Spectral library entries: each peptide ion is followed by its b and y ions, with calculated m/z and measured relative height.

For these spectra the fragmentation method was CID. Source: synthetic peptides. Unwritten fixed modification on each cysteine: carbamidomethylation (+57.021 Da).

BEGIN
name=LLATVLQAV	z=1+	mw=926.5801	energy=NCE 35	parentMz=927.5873
MZ           Height       assignment
298.21       1.0          b3
317.18       1.3          y3
399.26       1.7          b4
430.27       5.2          y4
498.33       15.8         b5
529.33       16.4         y5
611.41       17.1         b6
630.38       4.3          y6
701.42       6.6          y7
739.47       41.7         b7
810.51       100.0        b8
814.50       0.2          y8
END

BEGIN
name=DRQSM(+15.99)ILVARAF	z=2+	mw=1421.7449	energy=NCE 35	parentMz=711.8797
MZ           Height       assignment
237.12       0.9          y2
272.14       2.7          b2
374.18       0.4          b6++
393.22       2.1          y3
395.25       0.5          y7++
400.19       0.9          b3
464.26       4.7          y4
480.25       2.0          b8++
487.23       1.3          b4
512.29       1.0          y9++
563.33       5.7          y5
576.32       1.1          y10++
593.82       10.3         b10++
629.34       13.9         b11++
634.26       1.0          b5
654.37       100.0        y11++
676.41       10.1         y6
747.35       1.7          b6
789.50       4.7          y7
860.43       3.6          b7
936.53       4.0          y8
959.50       6.7          b8
1023.57      1.9          y9
1030.54      2.1          b9
1151.62      3.0          y10
1186.64      0.2          b10
1257.67      0.3          b11
1307.73      0.1          y11
END

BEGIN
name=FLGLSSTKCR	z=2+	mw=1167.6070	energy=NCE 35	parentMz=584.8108
MZ           Height       assignment
175.12       9.6          y1
261.16       17.6         b2
318.18       41.1         b3
326.17       0.8          y5++
335.15       10.3         y2
369.68       14.1         y6++
426.22       7.2          y7++
431.27       7.1          b4
454.73       100.0        y8++
463.24       9.9          y3
497.75       1.6          b9++
511.28       30.6         y9++
518.30       4.4          b5
564.29       14.8         y4
605.33       0.3          b6
651.32       31.4         y5
706.38       0.8          b7
738.36       98.7         y6
834.47       2.9          b8
851.44       8.8          y7
908.46       79.2         y8
994.50       12.1         b9
1021.55      1.6          y9
END

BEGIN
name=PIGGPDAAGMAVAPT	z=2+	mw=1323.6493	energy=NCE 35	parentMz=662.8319
MZ           Height       assignment
217.12       29.9         y2
268.17       0.2          b3
288.16       24.2         y3
325.19       0.3          b4
387.22       2.4          y4
422.24       0.2          b5
458.26       11.8         y5
537.27       1.1          b6
589.30       7.4          y6
608.30       6.2          b7
646.32       14.0         y7
679.34       11.6         b8
717.36       4.7          y8
736.36       3.4          b9
788.40       0.9          y9
867.40       21.3         b10
903.42       0.5          y10
938.44       7.6          b11
1000.48      0.3          y11
1037.51      63.9         b12
1057.50      0.3          y12
1108.55      100.0        b13
1114.52      0.5          y13
1205.60      0.5          b14
END

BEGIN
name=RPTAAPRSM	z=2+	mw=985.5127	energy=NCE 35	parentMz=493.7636
MZ           Height       assignment
150.06       3.7          y1
237.09       28.7         y2
245.63       0.3          y4++
249.15       0.8          b5++
254.16       11.5         b2
281.14       0.6          y5++
297.67       2.3          b6++
355.21       4.4          b3
367.19       16.2         y7++
375.72       100.0        b7++
393.19       3.0          y3
415.71       24.6         y8++
419.24       33.4         b8++
426.25       11.8         b4
490.24       0.3          y4
497.28       24.1         b5
561.28       9.8          y5
594.34       6.1          b6
632.32       17.6         y6
733.37       41.0         y7
750.44       1.1          b7
830.42       97.6         y8
837.47       0.4          b8
END

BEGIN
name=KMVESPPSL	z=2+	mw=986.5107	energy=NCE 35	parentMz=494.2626
MZ           Height       assignment
219.13       2.5          y2
260.14       4.1          b2
288.15       0.1          b5++
316.19       16.2         y3
336.67       3.4          b6++
359.21       16.6         b3
385.20       9.4          b7++
413.24       100.0        y4
428.72       18.5         b8++
488.25       32.6         b4
500.27       15.6         y5
575.29       92.7         b5
629.31       13.5         y6
672.34       13.1         b6
728.38       6.1          y7
769.39       3.7          b7
856.42       30.0         b8
859.42       0.9          y8
END

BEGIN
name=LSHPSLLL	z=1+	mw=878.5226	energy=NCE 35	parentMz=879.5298
MZ           Height       assignment
338.18       7.9          b3
358.27       0.5          y3
435.24       1.7          b4
445.30       0.7          y4
522.27       4.3          b5
542.35       45.9         y5
635.35       34.4         b6
679.41       21.9         y6
748.44       100.0        b7
766.45       4.6          y7
END

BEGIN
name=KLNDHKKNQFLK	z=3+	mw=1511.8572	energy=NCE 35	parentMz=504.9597
MZ           Height       assignment
147.11       1.5          y1
204.14       0.1          y3++
236.13       0.1          b4++
242.19       2.2          b2
260.20       2.7          y2
268.17       0.1          y4++
304.66       0.8          b5++
325.19       0.1          y5++
356.23       0.8          b3
368.71       10.6         b6++
389.23       3.9          y6++
407.27       2.5          y3
432.76       5.3          b7++
453.28       16.3         y7++
471.26       46.4         b4
489.78       6.3          b8++
521.81       97.8         y8++
535.32       1.3          y4
553.81       2.3          b9++
579.32       3.6          y9++
608.32       9.4          b5
627.34       16.9         b10++
636.35       23.1         y10++
649.37       11.9         y5
683.88       38.4         b11++
692.89       100.0        y11++
736.41       3.6          b6
777.46       19.4         y6
864.51       0.5          b7
905.56       1.9          y7
978.55       0.4          b8
1042.62      0.1          y8
1157.64      0.1          y9
END

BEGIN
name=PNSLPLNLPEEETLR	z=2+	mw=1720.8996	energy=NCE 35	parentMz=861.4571
MZ           Height       assignment
288.20       0.2          y2
299.14       5.1          b3
389.25       1.2          y3
412.22       8.2          b4
437.22       0.1          y7++
509.27       0.7          b5
518.29       2.0          y4
607.32       0.3          y10++
622.36       1.8          b6
647.34       3.6          y5
655.85       8.4          y11++
712.39       4.6          y12++
736.40       2.9          b7
755.91       1.1          y13++
776.38       1.5          y6
812.93       0.5          y14++
849.48       8.7          b8
873.43       47.8         y7
946.54       0.2          b9
986.52       14.5         y8
1075.58      0.9          b10
1100.56      10.3         y9
1204.62      0.9          b11
1213.64      3.4          y10
1310.70      100.0        y11
1333.66      0.7          b12
1423.78      2.5          y12
1434.71      0.2          b13
1510.81      4.1          y13
1547.80      0.7          b14
1624.85      0.2          y14
END

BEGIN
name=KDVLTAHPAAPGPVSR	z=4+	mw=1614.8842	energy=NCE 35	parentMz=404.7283
MZ           Height       assignment
131.58       0.1          y2++
172.10       0.1          b3++
175.12       1.3          y1
181.11       0.1          y3++
229.64       40.6         y4++
244.13       0.5          b2
258.15       0.4          y5++
262.15       14.9         y2
279.17       0.1          b5++
288.16       0.2          b8+++
306.68       15.0         y6++
330.18       0.3          y10+++
335.52       0.3          b10+++
342.20       0.3          y7++
343.20       0.6          b3
361.22       17.7         y3
367.87       5.5          b11+++
383.22       1.4          b7++
387.54       15.3         y12+++
419.23       3.8          b13+++
425.24       0.1          y13+++
426.24       1.2          y9++
452.25       2.0          b14+++
456.28       0.2          b4
458.26       16.2         y14+++
458.27       16.2         y4
481.26       0.7          b15+++
496.60       0.5          y15+++
502.78       37.2         b10++
515.29       6.7          y5
530.29       0.3          y11++
551.31       0.5          b11++
557.33       0.6          b5
579.82       100.0        b12++
580.81       22.8         y12++
612.35       0.5          y6
628.34       1.1          b13++
628.37       1.1          b6
637.35       1.4          y13++
677.88       0.3          b14++
683.38       0.1          y7
721.39       0.1          b15++
744.40       0.1          y15++
754.42       0.1          y8
765.43       0.5          b7
851.47       0.1          y9
862.48       0.1          b8
933.52       0.2          b9
988.53       0.1          y10
1004.55      0.1          b10
1059.57      0.1          y11
END

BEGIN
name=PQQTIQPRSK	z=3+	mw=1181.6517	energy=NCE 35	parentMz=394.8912
MZ           Height       assignment
147.11       4.8          y1
226.12       15.8         b2
234.14       8.9          y2
244.15       8.7          y4++
308.18       3.1          y5++
354.18       16.5         b3
364.72       22.7         y6++
390.25       8.3          y3
415.25       6.8          y7++
455.22       41.4         b4
479.28       42.4         y8++
487.30       100.0        y4
543.31       19.7         y9++
568.31       18.6         b5
615.36       41.0         y5
696.37       1.8          b6
728.44       2.9          y6
829.49       1.0          y7
END

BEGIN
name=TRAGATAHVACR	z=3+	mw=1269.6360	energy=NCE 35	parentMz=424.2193
MZ           Height       assignment
175.12       1.8          y1
193.61       0.3          b4++
229.13       0.2          b5++
258.16       1.3          b2
279.65       1.0          b6++
315.17       0.4          b7++
321.66       24.4         y5++
329.19       19.1         b3
335.15       1.3          y2
357.18       2.8          y6++
383.70       47.1         b8++
406.19       100.0        y3
433.24       6.3          b9++
457.25       1.1          b5
468.75       3.2          b10++
505.26       32.5         y4
507.25       2.1          y10++
548.77       3.2          b11++
558.30       3.0          b6
585.30       1.0          y11++
629.34       21.7         b7
642.31       4.2          y5
713.35       2.1          y6
766.40       1.9          b8
END